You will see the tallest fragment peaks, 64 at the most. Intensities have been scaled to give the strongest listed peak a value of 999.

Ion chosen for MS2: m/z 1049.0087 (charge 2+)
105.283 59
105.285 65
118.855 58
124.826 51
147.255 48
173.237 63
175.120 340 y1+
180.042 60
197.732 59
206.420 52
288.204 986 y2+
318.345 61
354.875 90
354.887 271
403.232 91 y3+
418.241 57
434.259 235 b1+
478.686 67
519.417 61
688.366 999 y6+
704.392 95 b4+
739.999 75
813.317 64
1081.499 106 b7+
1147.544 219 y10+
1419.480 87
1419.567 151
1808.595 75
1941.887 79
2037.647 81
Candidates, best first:
* [TMTpro]-EAAQMDMVNDGVEDLR, probability 0.99
Modified residues: a TMTpro tag on the N-terminus
Formula: C79[13C]7H142N22[15N]2O32S2
Theoretical neutral mass: 2095.9839 Da
Precursor error: +9.0 ppm
Bond coverage: 8 of 15
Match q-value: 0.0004
Observed mass: 2096.003 Da
Residues the ladder does not order: A2-Q4, M5-D6, V8-D10, G11-E13

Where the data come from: Material from Mus musculus was analysed. Recorded for this sample: run type: fraction series; material: white adipose tissue; fraction: basic pH reverse phase fraction 12. Proteins were proteolysed with trypsin. The peptide ions were fragmented by HCD; the mass spectrometer was Q Exactive HF.